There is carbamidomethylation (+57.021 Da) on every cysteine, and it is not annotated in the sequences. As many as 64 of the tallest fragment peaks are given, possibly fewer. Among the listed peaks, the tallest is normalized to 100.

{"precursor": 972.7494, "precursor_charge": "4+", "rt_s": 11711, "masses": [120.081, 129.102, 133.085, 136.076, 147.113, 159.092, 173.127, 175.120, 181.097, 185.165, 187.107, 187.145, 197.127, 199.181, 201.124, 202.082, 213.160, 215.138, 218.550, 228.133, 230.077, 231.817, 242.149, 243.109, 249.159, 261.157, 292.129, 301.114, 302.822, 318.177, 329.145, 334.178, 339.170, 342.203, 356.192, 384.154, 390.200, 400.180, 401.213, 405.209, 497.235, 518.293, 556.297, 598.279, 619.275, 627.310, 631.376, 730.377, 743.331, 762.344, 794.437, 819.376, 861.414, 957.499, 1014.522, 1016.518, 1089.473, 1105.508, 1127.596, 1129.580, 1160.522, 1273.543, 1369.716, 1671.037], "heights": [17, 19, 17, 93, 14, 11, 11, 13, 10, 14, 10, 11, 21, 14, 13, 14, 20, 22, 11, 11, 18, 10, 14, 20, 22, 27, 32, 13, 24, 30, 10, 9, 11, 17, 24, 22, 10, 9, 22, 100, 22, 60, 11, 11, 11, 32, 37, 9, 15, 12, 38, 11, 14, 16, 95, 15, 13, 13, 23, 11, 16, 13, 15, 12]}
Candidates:
1) LTSADMAAVNDAILYQLNSDVSLINQLGYYIISGGGK (prob. 90%)
Calculated mass: 3886.9663 Da
Precursor error: +0.6 ppm
Bond coverage: 15 of 36
Protein match: Octaprenyl diphosphate synthase (ispB, B4F2A5)
Protein positions: 9-45
Observed mass: 3886.968 Da
Peak annotations:
147.113 → y1
261.157 → y3
318.177 → y4
405.209 → y5
518.293 → y6
631.376 → y7
794.437 → y8
957.499 → y9
1014.522 → y10
1127.596 → y11
1369.716 → y13
215.138 → b2
619.275 → b6
1089.473 → b11
1160.522 → b12
129.102 → y1-H2O
187.107 → y2-NH3
197.127 → b2-H2O
743.331 → b8-H2O
187.145 → a2
173.127 → int(SL-CO)
201.124 → int(SL)
202.082 → int(NS)
228.133 → int(LN)
230.077 → int(ND)
242.149 → int(QL)
243.109 → int(NQ)
292.129 → int(YQ)
301.114 → int(NDA)
329.145 → int(VND)
334.178 → int(LGY)
356.192 → int(QLN)
384.154 → int(GYY)
400.180 → int(AVND)
497.235 → int(LGYY)
136.076 → Y immonium

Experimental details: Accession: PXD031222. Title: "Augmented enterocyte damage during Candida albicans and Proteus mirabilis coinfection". Organisms in this study: Candida albicans and Proteus mirabilis HI4320. Sample details: strain: HI4320; medium: KBM cell culture medium; treatment: none (unconditioned medium); time: 5 h. The sample was digested using trypsin. Instrument | Q Exactive HF.